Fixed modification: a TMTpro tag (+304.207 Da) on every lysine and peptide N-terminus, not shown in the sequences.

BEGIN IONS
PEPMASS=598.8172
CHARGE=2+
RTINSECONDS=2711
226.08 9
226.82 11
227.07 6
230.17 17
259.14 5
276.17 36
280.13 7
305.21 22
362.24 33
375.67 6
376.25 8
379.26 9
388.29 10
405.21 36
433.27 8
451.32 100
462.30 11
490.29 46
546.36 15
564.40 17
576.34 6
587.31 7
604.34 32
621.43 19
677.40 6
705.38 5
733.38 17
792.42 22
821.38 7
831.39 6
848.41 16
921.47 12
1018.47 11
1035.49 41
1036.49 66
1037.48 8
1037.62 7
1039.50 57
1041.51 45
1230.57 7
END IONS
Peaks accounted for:
| m/z | ion |
|---|---|
| 276.17 | y2 |
| 405.21 | y3 |
| 821.38 | y7 |
| 376.25 | b1 |
| 433.27 | b2 |
| 546.36 | b3 |
| 677.40 | b4 |
| 792.42 | b5 |
| 921.47 | b6 |
| 259.14 | y2-NH3 |
| 305.21 | intact tag |
Peptide candidates: {"AGIMDETR": "high, 99%"}
Modified residues: only the fixed ones
Calculated monoisotopic mass: 1195.6192 Da
Precursor error: +0.6 ppm
Share of listed intensity explained: 22%
From protein: Delta-aminolevulinic acid dehydratase (hemB, Q6MHU2)
Protein positions: 299-306

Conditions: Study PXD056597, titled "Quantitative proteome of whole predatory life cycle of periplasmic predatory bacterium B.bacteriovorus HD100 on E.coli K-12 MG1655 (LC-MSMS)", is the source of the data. The biological material was derived from Bdellovibrio bacteriovorus HD100. Experimental condition: strain: HD100 and K-12 MG1655; material: cell pellet; genotype: wild type; medium: Ca/HEPES buffer. The protein sample was treated with trypsin for digestion. Instrument used: Orbitrap Fusion Lumos.